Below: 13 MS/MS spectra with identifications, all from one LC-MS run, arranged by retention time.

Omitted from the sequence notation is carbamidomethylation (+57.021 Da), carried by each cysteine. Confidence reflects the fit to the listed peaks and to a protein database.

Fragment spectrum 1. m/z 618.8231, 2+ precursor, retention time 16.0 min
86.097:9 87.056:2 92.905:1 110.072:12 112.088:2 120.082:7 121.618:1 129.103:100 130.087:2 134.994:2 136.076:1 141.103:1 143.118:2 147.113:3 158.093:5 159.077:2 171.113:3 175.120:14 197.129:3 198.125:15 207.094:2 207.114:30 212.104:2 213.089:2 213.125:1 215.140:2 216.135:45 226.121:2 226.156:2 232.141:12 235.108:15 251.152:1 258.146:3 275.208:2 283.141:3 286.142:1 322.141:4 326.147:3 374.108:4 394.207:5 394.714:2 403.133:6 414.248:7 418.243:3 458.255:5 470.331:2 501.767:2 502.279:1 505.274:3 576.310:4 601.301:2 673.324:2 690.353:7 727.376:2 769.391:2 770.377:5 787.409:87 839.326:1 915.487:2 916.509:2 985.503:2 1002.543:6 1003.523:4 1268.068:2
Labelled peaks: y1 175.120, y4 418.243, y5 505.274, y6 576.310, y7 690.353, y8 787.409, y8++ 394.207, y9++ 458.255, y10 1002.543, y10++ 501.767, b2 235.108, b3 322.141, y1-NH3 158.093, y7-NH3 673.324, y8-H2O 769.391, y8-NH3 770.377, y10-NH3 985.503, a2 207.114, internal-AS 159.077, internal-SK-H2O 198.125, internal-PN 212.104, internal-SK 216.135, internal-KP 226.156, internal-PNA 283.141, immonium N 87.056, immonium R-NH3 112.088, immonium F 120.082
Peptide: SFSKPNASAATR [0.99]
Mods: none; Mass error: +4.7 ppm; Intensity explained: 57%; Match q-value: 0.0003; Order taken from the database: S1-F2, A9-T11

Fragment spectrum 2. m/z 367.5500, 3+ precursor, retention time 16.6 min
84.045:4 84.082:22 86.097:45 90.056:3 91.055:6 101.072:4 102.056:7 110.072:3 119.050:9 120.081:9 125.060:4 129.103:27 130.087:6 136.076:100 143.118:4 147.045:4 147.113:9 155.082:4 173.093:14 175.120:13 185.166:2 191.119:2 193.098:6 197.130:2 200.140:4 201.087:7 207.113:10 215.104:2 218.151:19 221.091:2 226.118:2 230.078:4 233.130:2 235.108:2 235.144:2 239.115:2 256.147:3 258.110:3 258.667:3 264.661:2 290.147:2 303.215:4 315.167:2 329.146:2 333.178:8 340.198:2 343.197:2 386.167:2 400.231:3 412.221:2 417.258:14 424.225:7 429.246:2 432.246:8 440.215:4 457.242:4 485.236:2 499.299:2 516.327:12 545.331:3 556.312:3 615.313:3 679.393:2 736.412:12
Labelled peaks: y1 147.113, y2 218.151, y3 333.178, y4 432.246, y5 545.331, b3 343.197, b4 457.242, b5 556.312, y1-H2O 129.103, y1-NH3 130.087, y2-H2O 200.140, y3-H2O 315.167, b4-NH3 440.215, a4 429.246, internal-DNV 329.146, immonium K-NH3 84.082, immonium L/I 86.097
Peptide: VKDNVIVDAK [0.99]
Mods: none; Mass error: +4.0 ppm; Intensity explained: 35%; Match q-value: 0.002; Source protein: Scaffold protein (nifU, Q1PY51); Order taken from the database: V1-D3
Likely co-fragmented peptide: YAEGYVNKR [z=3] - y1 175.120, b2 235.108, y2 303.215, y3 417.258, y4 516.327, y5 679.393, y6 736.412

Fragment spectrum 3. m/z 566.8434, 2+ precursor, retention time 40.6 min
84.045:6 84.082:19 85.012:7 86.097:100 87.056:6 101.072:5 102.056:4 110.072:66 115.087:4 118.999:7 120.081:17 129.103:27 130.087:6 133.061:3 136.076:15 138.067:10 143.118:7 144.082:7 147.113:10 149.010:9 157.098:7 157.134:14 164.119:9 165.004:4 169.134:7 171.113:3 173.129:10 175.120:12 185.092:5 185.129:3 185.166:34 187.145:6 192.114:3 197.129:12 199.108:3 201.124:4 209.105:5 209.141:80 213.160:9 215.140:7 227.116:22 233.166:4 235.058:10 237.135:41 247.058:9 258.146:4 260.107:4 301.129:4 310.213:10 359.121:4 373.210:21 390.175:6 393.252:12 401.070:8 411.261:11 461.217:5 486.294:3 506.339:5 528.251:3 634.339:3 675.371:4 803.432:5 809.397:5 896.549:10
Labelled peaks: y1 147.113, y3 373.210, y4 486.294, y8 896.549, b2 237.135, y1-H2O 129.103, y1-NH3 130.087, y2-H2O 258.146, a2 209.141, internal-VP-CO 169.134, internal-VI-CO 185.166, internal-IT-CO 187.145, internal-VP 197.129, internal-VI 213.160, internal-IT 215.140, internal-PVI 310.213, internal-PVIT 411.261, immonium E-H2O 84.045, immonium K-NH3 84.082, immonium L/I 86.097, immonium E 102.056, immonium H 110.072
Peptide: HVPVITLPEK [0.90]
Mods: none; Mass error: +6.2 ppm; Intensity explained: 63%; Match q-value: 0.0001; Source protein: Putative superoxide reductase (KsCSTR_48350, Q1PVQ5); Order taken from the database: H1-V2, P3-T6, P8-E9

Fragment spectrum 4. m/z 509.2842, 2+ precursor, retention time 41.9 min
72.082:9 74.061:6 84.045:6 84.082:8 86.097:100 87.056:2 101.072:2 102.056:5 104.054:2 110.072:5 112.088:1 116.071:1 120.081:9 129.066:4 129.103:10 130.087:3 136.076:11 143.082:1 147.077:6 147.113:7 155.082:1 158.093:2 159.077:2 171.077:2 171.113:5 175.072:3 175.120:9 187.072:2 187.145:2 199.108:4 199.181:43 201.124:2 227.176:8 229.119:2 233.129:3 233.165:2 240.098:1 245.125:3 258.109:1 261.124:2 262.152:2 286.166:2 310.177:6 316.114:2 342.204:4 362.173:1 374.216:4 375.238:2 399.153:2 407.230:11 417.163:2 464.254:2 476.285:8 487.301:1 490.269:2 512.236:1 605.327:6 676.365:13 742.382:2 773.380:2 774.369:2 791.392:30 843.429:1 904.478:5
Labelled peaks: y1 175.120, y2 262.152, y3 375.238, y4 476.285, y5 605.327, y6 676.365, y7 791.392, y8 904.478, b2 227.176, b3 342.204, y1-NH3 158.093, y2-NH3 245.125, y7-H2O 773.380, y7-NH3 774.369, a2 199.181, internal-DA-CO 159.077, internal-DA 187.072, internal-IS 201.124, internal-LD 229.119, internal-DAE 316.114, internal-DAET 417.163, immonium T 74.061, immonium E-H2O 84.045, immonium L/I 86.097, immonium E 102.056, immonium R-NH3 112.088
Peptide: LLDAETISR [0.99]
Mods: none; Mass error: +3.6 ppm; Intensity explained: 65%; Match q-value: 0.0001; Source protein: RNA polymerase alpha subunit C-terminal domain-containing protein (KsCSTR_05280, Q1Q053); Order taken from the database: none

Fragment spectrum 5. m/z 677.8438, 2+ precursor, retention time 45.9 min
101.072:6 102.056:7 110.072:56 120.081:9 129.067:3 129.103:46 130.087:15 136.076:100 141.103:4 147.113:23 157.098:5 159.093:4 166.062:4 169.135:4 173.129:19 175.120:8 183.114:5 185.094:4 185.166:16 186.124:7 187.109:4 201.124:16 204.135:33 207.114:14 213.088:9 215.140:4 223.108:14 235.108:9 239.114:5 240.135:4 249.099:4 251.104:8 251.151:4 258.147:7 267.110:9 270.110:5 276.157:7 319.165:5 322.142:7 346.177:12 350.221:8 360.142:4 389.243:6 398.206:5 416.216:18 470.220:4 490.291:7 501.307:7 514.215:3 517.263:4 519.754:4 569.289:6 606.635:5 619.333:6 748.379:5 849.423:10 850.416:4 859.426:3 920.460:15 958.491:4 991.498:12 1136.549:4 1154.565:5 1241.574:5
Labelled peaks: y1 147.113, y2 276.157, y3 389.243, y4 490.291, y5 619.333, y6 748.379, y7 849.423, y8 920.460, y9 991.498, y10 1154.565, b2 201.124, y1-H2O 129.103, y1-NH3 130.087, y2-H2O 258.147, y10-H2O 1136.549, b2-H2O 183.114, b3-H2O 346.177, a2 173.129, internal-YA-CO 207.114, internal-TI 215.140, internal-SY-CO 223.108, internal-YA 235.108, internal-SY 251.104, internal-SYA 322.142, internal-TEE 360.142, immonium E 102.056, immonium Y 136.076
Peptide: ISYAATEETIEK [0.99]
Mods: none; Mass error: +4.9 ppm; Intensity explained: 57%; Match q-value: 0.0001; Order taken from the database: I1-S2
Likely co-fragmented peptide: VIHESSNLRDVVYTPDGK [z=3] - y2 204.135, y3 319.165, b3 350.221, y4 416.216, y5 517.263

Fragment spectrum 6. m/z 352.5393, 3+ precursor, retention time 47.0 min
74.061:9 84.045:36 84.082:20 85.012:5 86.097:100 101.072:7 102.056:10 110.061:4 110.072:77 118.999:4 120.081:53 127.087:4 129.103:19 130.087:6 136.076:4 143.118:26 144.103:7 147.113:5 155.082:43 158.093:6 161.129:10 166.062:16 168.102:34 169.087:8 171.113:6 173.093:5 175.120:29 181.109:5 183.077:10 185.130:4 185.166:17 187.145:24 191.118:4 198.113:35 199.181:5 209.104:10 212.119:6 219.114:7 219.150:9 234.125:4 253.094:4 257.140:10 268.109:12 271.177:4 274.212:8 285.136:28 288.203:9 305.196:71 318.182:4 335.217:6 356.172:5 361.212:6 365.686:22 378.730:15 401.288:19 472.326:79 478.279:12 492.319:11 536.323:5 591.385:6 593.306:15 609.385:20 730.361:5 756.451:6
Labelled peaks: y1 175.120, y2 288.203, y3 401.288, y4 472.326, y5 609.385, y5++ 305.196, y6 756.451, y6++ 378.730, y1-NH3 158.093, y2-NH3 271.177, b2-H2O 183.077, a1 102.056, a2 173.093, internal-AV-CO 143.118, internal-AV 171.113, internal-HA-CO 181.109, internal-AL 185.130, internal-HA 209.104, internal-FH-CO 257.140, internal-FH 285.136, internal-AVF 318.182, internal-FHA 356.172, immonium E-H2O 84.045, immonium L/I 86.097, immonium H 110.072, immonium F 120.081
Peptide: EAVFHALLR [0.99]
Mods: none; Mass error: +3.5 ppm; Intensity explained: 60%; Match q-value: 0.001; Source protein: Sulfate adenylyltransferase (sat, Q1Q354); Order taken from the database: E1-V3

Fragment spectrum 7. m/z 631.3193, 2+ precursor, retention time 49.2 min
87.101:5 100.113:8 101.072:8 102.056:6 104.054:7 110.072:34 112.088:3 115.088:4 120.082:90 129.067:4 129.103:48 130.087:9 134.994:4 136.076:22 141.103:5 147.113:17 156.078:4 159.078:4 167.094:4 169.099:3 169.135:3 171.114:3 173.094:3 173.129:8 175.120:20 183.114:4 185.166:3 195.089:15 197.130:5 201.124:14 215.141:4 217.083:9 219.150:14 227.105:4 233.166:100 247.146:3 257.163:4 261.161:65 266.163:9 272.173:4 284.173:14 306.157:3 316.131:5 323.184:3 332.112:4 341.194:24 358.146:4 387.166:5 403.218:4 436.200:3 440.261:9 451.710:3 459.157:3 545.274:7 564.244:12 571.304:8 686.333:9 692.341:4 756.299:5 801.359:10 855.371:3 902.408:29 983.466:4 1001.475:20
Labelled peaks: y1 147.113, y2 284.173, y3 341.194, y4 440.261, y5 571.304, y6 686.333, y7 801.359, y8 902.408, y8++ 451.710, y9 1001.475, b2 261.161, y1-H2O 129.103, y1-NH3 130.087, y2-H2O 266.163, y3-H2O 323.184, y9-H2O 983.466, a2 233.166, internal-GH-CO 167.094, internal-VT-CO 173.129, internal-VT-H2O 183.114, internal-GH 195.089, internal-VT 201.124, internal-TD 217.083, internal-FV-CO 219.150, internal-FV 247.146, internal-TDD 332.112, immonium M 104.054, immonium H 110.072, immonium F 120.082
Peptide: LFVTDDMVGHK [0.99]
Mods: none; Mass error: +5.4 ppm; Intensity explained: 75%; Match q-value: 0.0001; Order taken from the database: L1-F2

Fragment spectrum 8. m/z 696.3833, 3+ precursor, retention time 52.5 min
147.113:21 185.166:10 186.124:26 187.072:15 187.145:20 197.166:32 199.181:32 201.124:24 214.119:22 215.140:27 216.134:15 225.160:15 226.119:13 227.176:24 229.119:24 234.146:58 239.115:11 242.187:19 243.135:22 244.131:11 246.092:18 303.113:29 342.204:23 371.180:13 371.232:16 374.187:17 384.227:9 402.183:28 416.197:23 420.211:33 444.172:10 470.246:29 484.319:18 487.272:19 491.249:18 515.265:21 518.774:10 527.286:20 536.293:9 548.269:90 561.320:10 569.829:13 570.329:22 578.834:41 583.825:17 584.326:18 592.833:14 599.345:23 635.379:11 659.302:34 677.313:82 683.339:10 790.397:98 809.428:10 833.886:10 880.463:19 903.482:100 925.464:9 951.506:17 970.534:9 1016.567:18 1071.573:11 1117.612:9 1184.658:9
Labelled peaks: y1 147.113, y2 234.146, y4 420.211, y5 491.249, y6 548.269, y7 677.313, y8 790.397, y9 903.482, y10 1016.567, y11 1117.612, b2 242.187, b3 371.232, b4 484.319, b5 599.345, b9 1071.573, b9++ 536.293, b10 1184.658, b10++ 592.833, y2-H2O 216.134, y7-H2O 659.302, b2-NH3 225.160, b9-H2O++ 527.286, b10-H2O++ 583.825, internal-EG 187.072, internal-TI-CO 187.145, internal-II-CO 199.181, internal-ID-CO 201.124, internal-TI 215.140, internal-II 227.176, internal-ID 229.119, internal-IE 243.135, internal-DK 244.131, b10-H2O++ M+1 584.326
Peptide: KIEIDKENTIIIEGAGESK [0.99]
Mods: none; Mass error: +5.9 ppm; Intensity explained: 64%; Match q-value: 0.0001; Order taken from the database: K1-I2, K6-N8, G16-E17

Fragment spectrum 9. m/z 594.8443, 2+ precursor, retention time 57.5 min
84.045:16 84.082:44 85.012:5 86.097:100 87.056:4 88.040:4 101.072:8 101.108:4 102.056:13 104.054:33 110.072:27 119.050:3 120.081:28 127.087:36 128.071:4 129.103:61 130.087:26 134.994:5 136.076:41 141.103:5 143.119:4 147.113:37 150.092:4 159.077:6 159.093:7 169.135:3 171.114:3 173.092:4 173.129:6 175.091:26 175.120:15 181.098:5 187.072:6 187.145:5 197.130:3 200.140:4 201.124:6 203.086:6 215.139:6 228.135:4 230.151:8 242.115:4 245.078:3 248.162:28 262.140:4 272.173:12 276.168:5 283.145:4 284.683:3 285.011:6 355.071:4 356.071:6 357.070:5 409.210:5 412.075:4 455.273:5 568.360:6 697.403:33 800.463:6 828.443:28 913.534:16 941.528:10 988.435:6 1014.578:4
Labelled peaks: y1 147.113, y2 248.162, b4 455.273, b5 568.360, b5++ 284.683, b6 697.403, b7 828.443, b8 941.528, y1-H2O 129.103, y1-NH3 130.087, y2-H2O 230.151, y9-H2O 1014.578, b5-NH3++ 276.168, a8 913.534, immonium E-H2O 84.045, immonium K-NH3 84.082, immonium L/I 86.097, immonium N 87.056, immonium K 101.108, immonium E 102.056, immonium M 104.054
Peptide: RANILEMITK [0.99]
Mods: none; Mass error: +3.7 ppm; Intensity explained: 57%; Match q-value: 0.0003; Source protein: Elongation factor G (fusA, Q1Q141); Order taken from the database: R1-I4

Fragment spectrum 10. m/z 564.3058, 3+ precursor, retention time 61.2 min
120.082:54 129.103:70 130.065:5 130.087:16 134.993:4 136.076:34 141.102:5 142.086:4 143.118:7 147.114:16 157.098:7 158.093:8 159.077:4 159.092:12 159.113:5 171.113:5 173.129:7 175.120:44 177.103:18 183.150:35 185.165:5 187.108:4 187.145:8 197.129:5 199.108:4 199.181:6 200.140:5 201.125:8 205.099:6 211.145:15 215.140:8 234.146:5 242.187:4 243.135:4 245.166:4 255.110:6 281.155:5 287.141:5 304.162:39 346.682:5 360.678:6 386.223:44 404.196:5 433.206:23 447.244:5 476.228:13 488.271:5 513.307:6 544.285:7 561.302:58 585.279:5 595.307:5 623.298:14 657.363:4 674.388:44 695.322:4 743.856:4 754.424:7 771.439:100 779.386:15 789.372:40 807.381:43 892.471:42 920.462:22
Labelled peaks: y1 175.120, y2 304.162, y3 433.206, y4 561.302, y4++ 281.155, y5 674.388, y6 771.439, y6++ 386.223, b2 205.099, b4 476.228, b5 623.298, b6++ 360.678, b7 807.381, b7++ 404.196, b8 920.462, y1-NH3 158.093, y5-NH3 657.363, b7-H2O 789.372, a2 177.103, a7 779.386, a8 892.471, internal-SL-CO 173.129, internal-LP-CO 183.150, internal-SL 201.125, internal-LP 211.145, internal-LK 242.187, immonium F 120.082
Peptide: GFDRFPSLPLKEER [0.99]
Mods: none; Mass error: +6.9 ppm; Intensity explained: 69%; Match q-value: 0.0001; Source protein: Small heat shock protein C2 (hspC, Q1Q416); Order taken from the database: G1-F2, D3-R4

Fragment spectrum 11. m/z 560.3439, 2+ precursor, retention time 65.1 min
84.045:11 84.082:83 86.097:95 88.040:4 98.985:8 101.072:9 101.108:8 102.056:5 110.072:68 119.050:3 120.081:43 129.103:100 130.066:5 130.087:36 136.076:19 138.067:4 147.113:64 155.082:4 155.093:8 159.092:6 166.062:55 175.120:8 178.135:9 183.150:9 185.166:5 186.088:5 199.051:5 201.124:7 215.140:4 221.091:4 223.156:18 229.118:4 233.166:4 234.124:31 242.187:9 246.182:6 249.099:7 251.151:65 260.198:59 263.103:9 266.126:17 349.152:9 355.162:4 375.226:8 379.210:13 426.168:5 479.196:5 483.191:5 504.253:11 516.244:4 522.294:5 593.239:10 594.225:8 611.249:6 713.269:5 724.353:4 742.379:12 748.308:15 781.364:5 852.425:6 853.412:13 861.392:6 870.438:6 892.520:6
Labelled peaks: y1 147.113, y2 246.182, y8 892.520, y1-H2O 129.103, y1-NH3 130.087, a1 101.108, immonium K-NH3 84.082, immonium L/I 86.097, immonium D 88.040, immonium F 120.081
Peptide: KVDIASFLVK [0.90]
Mods: none; Mass error: +2.9 ppm; Intensity explained: 41%; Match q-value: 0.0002; Source protein: Small ribosomal subunit protein uS4 (rpsD, A0A2C9CID0); Order taken from the database: K1-V2, D3-L8

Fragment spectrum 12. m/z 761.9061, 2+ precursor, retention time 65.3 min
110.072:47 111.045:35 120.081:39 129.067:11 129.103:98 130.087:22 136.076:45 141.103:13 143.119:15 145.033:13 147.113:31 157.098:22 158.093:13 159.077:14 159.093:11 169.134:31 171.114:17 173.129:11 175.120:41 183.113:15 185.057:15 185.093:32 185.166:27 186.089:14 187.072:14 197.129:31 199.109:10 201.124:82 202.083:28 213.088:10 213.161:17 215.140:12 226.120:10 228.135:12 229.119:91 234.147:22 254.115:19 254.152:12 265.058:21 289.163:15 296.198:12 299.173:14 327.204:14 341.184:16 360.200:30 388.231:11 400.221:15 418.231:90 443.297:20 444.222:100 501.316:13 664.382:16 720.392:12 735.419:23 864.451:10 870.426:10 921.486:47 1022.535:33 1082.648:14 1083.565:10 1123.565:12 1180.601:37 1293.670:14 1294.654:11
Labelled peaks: y1 175.120, y2 289.163, y3 388.231, y4 501.316, y5 664.382, y6 735.419, y7 864.451, y8 921.486, y9 1022.535, y10 1123.565, y11 1180.601, y12 1293.670, b2 229.119, y1-NH3 158.093, a2 201.124, internal-LVN 327.204, immonium Y 136.076
Peptide: VELGTTGEAYLVNR selected as M+1 [0.90]
Mods: none; Intensity explained: 32%; Order taken from the database: V1-E2

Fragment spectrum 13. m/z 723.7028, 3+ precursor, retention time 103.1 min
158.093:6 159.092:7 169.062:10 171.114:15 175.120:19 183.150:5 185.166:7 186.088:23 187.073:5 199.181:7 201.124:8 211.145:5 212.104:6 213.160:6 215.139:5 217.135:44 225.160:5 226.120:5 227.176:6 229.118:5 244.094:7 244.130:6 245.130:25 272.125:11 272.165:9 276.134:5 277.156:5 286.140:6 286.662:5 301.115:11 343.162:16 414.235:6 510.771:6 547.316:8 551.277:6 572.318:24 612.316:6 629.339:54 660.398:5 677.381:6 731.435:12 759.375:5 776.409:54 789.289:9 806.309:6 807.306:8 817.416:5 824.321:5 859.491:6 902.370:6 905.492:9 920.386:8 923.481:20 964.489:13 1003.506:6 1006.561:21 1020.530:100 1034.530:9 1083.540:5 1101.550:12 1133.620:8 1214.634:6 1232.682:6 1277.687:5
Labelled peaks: y1 175.120, y5 572.318, y5++ 286.662, y6 629.339, y7 776.409, y8 923.481, y9 1020.530, y9++ 510.771, y10 1133.620, y11 1232.682, b2 186.088, b8 824.321, y6-NH3 612.316, y7-NH3 759.375, y9-NH3 1003.506, b2-NH3 169.062, b8-NH3 807.306, b9-NH3 920.386, a2 158.093, internal-LP-CO 183.150, internal-IV-CO 185.166, internal-GE 187.073, internal-LP 211.145, internal-IV 213.160, internal-PF-CO 217.135, internal-GEG 244.094, internal-PF 245.130, internal-YI 277.156
Peptide: ANMGEGTYIVLPFFGPSNVR [0.99]
Mods: none; Mass error: +6.5 ppm; Intensity explained: 63%; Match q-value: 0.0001; Source protein: Putative VacJ lipoprotein (vacJ, Q1Q2A2); Order taken from the database: A1-N2, M3-Y8, P16-V19

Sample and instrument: Species listed for the study: Candidatus Kuenenia stuttgartensis and Candidatus Brocadia sapporoensis. The sample: material: enrichment culture biomass. Proteins were subjected to digestion with trypsin. Run on Q Exactive, fragmented with HCD.